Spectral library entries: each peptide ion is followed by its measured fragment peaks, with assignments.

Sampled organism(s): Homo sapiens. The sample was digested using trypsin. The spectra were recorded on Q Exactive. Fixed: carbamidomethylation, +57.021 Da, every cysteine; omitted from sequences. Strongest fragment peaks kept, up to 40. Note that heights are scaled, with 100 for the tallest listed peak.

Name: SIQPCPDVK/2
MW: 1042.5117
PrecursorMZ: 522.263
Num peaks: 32
129.103 2 y1-H2O
130.086 1 y1-NH3
141.102 4
147.113 4 y1
160.042 1
169.097 4
173.129 21 a2
175.119 1
201.124 5 b2
210.025 4
246.182 11 y2
258.091 8 internal-PC
260.198 2
301.187 5 a3
312.156 4 b3-NH3
329.183 2 b3
338.982 2
369.123 12
373.118 5 internal-CPD
374.239 6
413.200 3 y7-H2O++
458.262 50 y4
470.170 6 internal-PCPD
486.263 22
569.240 10 b5-NH3
580.219 21
618.295 20 y5
688.400 12
715.346 100 y6
803.425 38
826.375 60 y7-NH3
874.463 80
Probability correct: 0.99

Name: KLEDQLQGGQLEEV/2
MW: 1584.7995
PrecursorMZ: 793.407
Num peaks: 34
129.103 1
183.113 2
215.139 2
229.118 11 y2-H2O
241.081 2 internal-EE-H2O
243.118 10
244.092 1 internal-DQ
259.092 2 internal-EE
265.118 4
279.137 1
354.137 4
356.191 3 internal-LQGG
358.162 3 y3-H2O
371.228 1 b3
372.175 3 internal-LEE
455.202 1
485.244 7
493.767 1
508.692 3
549.284 2 b10++
597.301 5
605.823 3 b11++
614.311 11 b5
699.401 5 a6
709.378 8
727.400 28 b6
837.443 19 b7-H2O
855.457 49 b7
969.502 23 b9
1080.533 26 b10-NH3
1097.559 100 b10
1193.630 15 b11-NH3
1210.648 35 b11
1339.693 35 b12
Probability correct: 0.99

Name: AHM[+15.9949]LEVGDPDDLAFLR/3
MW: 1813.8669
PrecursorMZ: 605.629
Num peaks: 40
120.081 6 immonium F
129.102 6
136.075 3
143.082 2
147.113 2
173.055 2 internal-GD
173.128 2
175.119 4 y1
201.123 2 internal-EV-CO
202.083 1
209.103 2 b2
210.025 3
213.087 8 internal-DP
227.176 6
229.120 2 internal-EV
256.165 2
261.157 2
279.135 5
286.141 2 internal-EVG
326.244 4
328.113 12 internal-DPD
343.202 3
356.139 16 b3
362.171 3
390.171 5 internal-M[+15.9949]LE
435.270 5 y3
469.220 7 b4
473.754 27 y8++
506.311 39 y4
534.279 9
581.866 6
598.264 31 b5
619.390 38 y5
638.816 8
697.337 11 b6
734.421 61 y6
751.392 12
849.444 70 y7
869.370 17 b8
946.500 100 y8
Probability correct: 0.99

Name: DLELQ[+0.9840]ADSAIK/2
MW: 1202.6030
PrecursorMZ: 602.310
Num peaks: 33
129.103 1 y1-H2O
147.113 2 y1
169.133 2
183.113 2
197.129 4
201.123 41 a2
215.139 3 internal-LE-CO
225.123 2 internal-LE-H2O
229.119 21 b2
229.153 3
243.134 4 internal-LE
256.093 1
260.197 4 y2
298.103 1
300.171 3
311.172 11
327.130 3
331.234 4 y3
345.142 3 internal-ADSA
358.161 19 b3
418.266 17 y4
456.172 7
474.183 7
533.293 12 y5
604.331 41 y6
715.362 24 y7-H2O
728.385 23
733.379 78 y7
780.375 84
841.465 14
846.458 100 y8
975.501 73 y9
1007.500 32
Probability correct: 0.99